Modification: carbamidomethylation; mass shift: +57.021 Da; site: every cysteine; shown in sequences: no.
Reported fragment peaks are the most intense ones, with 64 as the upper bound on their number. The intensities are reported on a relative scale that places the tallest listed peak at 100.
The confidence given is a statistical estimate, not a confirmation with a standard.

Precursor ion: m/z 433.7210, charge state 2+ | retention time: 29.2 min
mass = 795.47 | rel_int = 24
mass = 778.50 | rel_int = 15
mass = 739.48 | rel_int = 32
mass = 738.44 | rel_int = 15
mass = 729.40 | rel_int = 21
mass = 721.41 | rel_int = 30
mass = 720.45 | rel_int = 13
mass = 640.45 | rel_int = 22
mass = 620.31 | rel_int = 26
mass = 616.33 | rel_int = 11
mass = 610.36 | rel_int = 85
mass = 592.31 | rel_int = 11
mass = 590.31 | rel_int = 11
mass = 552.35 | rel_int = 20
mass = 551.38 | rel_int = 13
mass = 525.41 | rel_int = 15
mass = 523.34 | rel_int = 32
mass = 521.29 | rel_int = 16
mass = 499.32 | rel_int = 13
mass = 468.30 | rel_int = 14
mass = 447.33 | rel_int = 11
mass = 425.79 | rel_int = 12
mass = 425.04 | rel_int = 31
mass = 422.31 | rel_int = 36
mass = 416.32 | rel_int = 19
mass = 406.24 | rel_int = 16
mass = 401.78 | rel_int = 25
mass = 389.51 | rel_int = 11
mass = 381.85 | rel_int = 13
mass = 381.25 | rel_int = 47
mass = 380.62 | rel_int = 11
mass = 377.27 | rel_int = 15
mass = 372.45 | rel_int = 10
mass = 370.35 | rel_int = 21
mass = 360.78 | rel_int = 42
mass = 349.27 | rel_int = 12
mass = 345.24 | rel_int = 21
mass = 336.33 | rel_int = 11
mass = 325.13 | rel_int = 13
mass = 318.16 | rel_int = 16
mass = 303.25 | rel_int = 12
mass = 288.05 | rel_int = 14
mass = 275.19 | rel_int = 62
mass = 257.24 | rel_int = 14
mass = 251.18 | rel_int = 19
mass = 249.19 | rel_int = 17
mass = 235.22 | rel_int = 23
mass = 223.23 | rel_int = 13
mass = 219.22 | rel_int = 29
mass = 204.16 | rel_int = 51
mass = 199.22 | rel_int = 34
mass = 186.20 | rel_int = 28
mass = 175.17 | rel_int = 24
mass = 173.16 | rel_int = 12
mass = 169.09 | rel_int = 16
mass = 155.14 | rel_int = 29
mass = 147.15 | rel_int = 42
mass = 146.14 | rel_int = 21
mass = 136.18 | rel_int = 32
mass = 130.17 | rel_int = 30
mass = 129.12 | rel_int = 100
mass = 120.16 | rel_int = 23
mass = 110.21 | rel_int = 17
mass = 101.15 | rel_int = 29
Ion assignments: a(2) 101.15, imm F 120.16, b(2) 129.12, y(1) 147.15, y(2)-H2O 186.20, y(2) 204.16, b(3) or y(3)-H2O 257.24, y(3) 275.19, y(4) 422.31, precursor-H2O²⁺ 425.04, y(5) 523.34, b(6) 592.31, y(6) 610.36, b(8) or y(7)-H2O 720.45, y(7)-NH3 721.41, y(7) 738.44, y(8) 795.47
First choice: AGQSTFAGK [99%]
Mass error: -2.2 ppm; Explained intensity: 41%; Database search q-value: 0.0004; Order not shown by the fragments: none

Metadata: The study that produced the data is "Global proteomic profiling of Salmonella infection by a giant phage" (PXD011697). Sample conditions: organism: Salmonella enterica serovar Typhimurium; material: cells; medium: M9CA medium with glucose. The peptides come from proteins digested with trypsin. The mass spectrometer used for acquisition was Orbitrap Fusion Lumos. Low-resolution MS/MS; allow 0.5 m/z on fragment masses.